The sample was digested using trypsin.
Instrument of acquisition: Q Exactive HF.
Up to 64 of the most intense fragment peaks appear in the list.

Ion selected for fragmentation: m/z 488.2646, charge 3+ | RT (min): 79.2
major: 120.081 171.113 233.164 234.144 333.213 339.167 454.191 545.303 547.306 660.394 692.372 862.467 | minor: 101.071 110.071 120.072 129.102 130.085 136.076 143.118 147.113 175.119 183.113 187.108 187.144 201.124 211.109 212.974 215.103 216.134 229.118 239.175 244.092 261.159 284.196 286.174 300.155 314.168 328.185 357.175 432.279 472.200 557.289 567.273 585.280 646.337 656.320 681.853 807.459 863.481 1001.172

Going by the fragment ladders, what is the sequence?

The uncharged mass of the precursor at m/z 488.2646 (3+) is 1461.772 Da.

For the y series, read from the C-terminus and start from water plus a proton (19.018):
y1 147.113: +128.095 = K
y2 234.144: +87.031 = S
y3 333.213: +99.069 = V
y4 432.279: +99.066 = V
y5 547.306: +115.027 = D
y6 660.394: +113.088 = L/I
y7 807.459: +147.065 = F
Whole peptide (MH+) minus the last y ion: 655.32 = unidentified residues

Here is the b series, read from the N-terminus and starting from a proton (1.007):
b2 229.118: +228.111 = a gap that may be D + L/I, or E + V, or M + P (this step gives no order)
b3 357.175: +128.057 = Q
b4 472.200: +115.025 = D
b5 585.280: +113.080 = L/I
b6 656.320: +71.040 = A

That gives <gap 228.111>QDLAFLDVVSK; these steps do not settle the rest. Mass does not tell L from I, so L stands for either.

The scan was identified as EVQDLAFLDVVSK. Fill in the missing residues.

228.111 = EV (calculated 228.111)
The whole peptide comes to 1461.772 Da, against 1461.772 measured.

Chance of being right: 0.99
Peak labels: Imm-Q at 101.071, Imm-F at 120.081, y1-H2O at 129.102, y1-NH3 at 130.085, y1 at 147.113, VS internal at 187.108, a2 at 201.124, b2-H2O at 211.109, DV internal at 215.103, y2-H2O at 216.134, b2 at 229.118, FL-CO internal at 233.164, y2 at 234.144, QD internal at 244.092, FL internal at 261.159, VVS internal at 286.174, DLA internal at 300.155, DVV internal at 314.168, LDV internal at 328.185, y3 at 333.213, b3-H2O at 339.167, b3 at 357.175, y4 at 432.279, b4-H2O at 454.191, b4 at 472.200, y10-NH3(2+) at 545.303, y5 at 547.306, a5 at 557.289, b5-H2O at 567.273, b5 at 585.280, b6 at 656.320, y6 at 660.394, y7 at 807.459